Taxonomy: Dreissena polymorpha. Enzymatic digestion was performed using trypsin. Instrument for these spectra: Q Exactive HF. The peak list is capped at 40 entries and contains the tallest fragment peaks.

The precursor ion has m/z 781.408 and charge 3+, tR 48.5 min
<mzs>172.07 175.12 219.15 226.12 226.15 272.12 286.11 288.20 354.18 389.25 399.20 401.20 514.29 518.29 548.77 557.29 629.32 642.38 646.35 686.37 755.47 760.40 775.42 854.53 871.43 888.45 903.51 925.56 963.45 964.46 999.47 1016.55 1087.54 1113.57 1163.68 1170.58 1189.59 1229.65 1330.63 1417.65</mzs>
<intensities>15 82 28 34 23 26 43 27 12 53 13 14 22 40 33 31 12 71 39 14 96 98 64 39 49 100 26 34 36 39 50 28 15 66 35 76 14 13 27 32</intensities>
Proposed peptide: KLASEIIVASC[Carbamidomethyl]GPQQNQETLR
How sure: 99%
PTMs: carbamidomethylation on C11
Formula: C98H168N30O34S
Monoisotopic mass: 2341.2060 Da
Matched intensity: 67%
From protein: Electron transfer flavoprotein subunit beta (DPMN_075817, A0A9D3YIV6)
Residues: 56-76
Protein's organism: Dreissena polymorpha
Observed mass: 2341.202 Da
Identified fragments: 175.12 -> y1, 226.12 -> internal-PQ, 288.20 -> y2, 354.18 -> internal-PQQ, 389.25 -> y3, 401.20 -> internal-LASE, 518.29 -> y4, 548.77 -> y9-17^2+, 557.29 -> y9^2+, 629.32 -> y5-17, 642.38 -> b6, 646.35 -> y5, 755.47 -> b7, 760.40 -> y6, 854.53 -> b8, 871.43 -> y7-17, 888.45 -> y7, 1113.57 -> y9, 1170.58 -> y10, 1229.65 -> b12, 1330.63 -> y11, 1417.65 -> y12
Likely interfering peptide: NGNLFLKPTLTSEK, charge 2, m/z 781.43; its peaks: 172.07 -> b2, 286.11 -> b3, 399.20 -> b4, 775.42 -> y7, 903.51 -> y8